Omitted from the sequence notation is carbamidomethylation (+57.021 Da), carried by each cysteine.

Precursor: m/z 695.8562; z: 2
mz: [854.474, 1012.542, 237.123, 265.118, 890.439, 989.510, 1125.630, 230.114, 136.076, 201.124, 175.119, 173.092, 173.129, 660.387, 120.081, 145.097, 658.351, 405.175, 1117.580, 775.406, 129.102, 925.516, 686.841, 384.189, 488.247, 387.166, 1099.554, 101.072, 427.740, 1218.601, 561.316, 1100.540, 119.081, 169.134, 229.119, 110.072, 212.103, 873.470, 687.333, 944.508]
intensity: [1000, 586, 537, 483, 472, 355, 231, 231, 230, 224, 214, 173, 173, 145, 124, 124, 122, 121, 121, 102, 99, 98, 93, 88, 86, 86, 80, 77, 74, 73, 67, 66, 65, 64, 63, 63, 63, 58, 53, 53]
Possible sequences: {"TATQVDDVCLIR": "99%"}
Modified residues: only the fixed ones | Chemical formula: C57H99N17O21S | Calculated monoisotopic mass: 1389.6922 Da | Error: +4.0 ppm | Intensity explained: 32% | Cleavages seen: 8 of 11 | Species: Sordaria macrospora | Measured neutral mass: 1389.698 Da | Stretches of unproven order: T1-A2, C9-I11
Peak labels:
y7: 890.44
y8: 989.51
y1: 175.12
b2: 173.09
y5: 660.39
a2: 145.10
y9: 1117.58
y6: 775.41
p-H2O^2: 686.84
b4-H2O: 384.19
y9-H2O: 1099.55
Q immonium: 101.07
y10: 1218.60
y4: 561.32
y9-NH3: 1100.54
p-NH3^2: 687.33

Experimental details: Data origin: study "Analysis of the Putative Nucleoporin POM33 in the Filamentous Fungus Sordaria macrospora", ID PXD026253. This one is from Sordaria macrospora. Mycelium grown 3 d in liquid BMM; anti-TagRFP-T immunoprecipitation on Protein G Dynabeads; SDS-PAGE, lanes cut into 4 pieces, tryptic in-gel digestion, C18 StageTips; nanoLC C18 94 min gradient, Q Exactive HF, top10 HCD DDA; MaxQuant LFQ. Sample details: material: mycelium; medium: biomalt maize medium (BMM), liquid; time: 3 days growth; extract: anti-TagRFP-T pulldown, in-gel tryptic digest. Protease used: trypsin. Data were collected on Q Exactive HF. Fragments with a clear isotope pattern were recalculated as singly charged ions.